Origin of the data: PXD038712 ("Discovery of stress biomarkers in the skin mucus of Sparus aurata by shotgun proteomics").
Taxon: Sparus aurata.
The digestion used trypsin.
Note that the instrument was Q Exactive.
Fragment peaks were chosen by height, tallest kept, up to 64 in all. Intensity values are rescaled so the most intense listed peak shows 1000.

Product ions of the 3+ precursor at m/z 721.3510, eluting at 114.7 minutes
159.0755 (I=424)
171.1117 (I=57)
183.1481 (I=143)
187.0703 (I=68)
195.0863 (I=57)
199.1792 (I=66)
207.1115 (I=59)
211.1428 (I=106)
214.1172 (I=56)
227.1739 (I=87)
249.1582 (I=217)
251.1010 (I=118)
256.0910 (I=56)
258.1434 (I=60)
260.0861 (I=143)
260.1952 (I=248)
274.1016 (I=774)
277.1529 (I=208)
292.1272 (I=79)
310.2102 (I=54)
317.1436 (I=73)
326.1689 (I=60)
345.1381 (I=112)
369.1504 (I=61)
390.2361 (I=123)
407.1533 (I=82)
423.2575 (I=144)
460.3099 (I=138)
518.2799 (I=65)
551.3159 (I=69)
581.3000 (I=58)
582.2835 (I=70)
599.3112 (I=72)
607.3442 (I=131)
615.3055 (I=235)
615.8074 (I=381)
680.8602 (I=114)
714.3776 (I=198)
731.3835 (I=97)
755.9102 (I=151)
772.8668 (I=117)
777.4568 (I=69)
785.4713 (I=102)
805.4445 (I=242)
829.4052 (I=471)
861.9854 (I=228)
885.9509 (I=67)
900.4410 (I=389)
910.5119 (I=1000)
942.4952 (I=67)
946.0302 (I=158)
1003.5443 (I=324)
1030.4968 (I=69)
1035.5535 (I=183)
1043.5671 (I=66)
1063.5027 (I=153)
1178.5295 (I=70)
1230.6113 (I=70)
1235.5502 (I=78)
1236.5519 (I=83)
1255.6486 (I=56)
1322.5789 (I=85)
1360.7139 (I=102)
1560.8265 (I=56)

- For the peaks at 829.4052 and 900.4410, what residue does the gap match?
  Observed 71.0358, residue mass 71.0371, matched to alanine (A).

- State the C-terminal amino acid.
  K (lysine).

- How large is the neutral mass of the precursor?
  The value is 2161.031 Da, the product of (m/z − 1.00728) and 3.

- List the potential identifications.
  1. VNGNTILGASGDYADYQYLK - near certain

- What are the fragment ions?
  y6 829.4052; y7 900.4410; y2 260.1952; y5 714.3776; y8 1063.5027; y3 423.2575; int(SGD) 260.0861; y11 1322.5789; y10 M+1 1236.5519; int(DYQ) 407.1533; y10 1235.5502; b6 599.3112; b6-NH3 582.2835; y9 1178.5295; y4 551.3159; b6-H2O 581.3000; b2 214.1172
Further peaks fit a co-eluting peptide: SADAPLVVRPDSGNPLDTVLK/3 at m/z 722.06, with b2 159.0755; b3 274.1016; b4 345.1381; y4 460.3099; y7 785.4713; y10 1043.5671; y12 1255.6486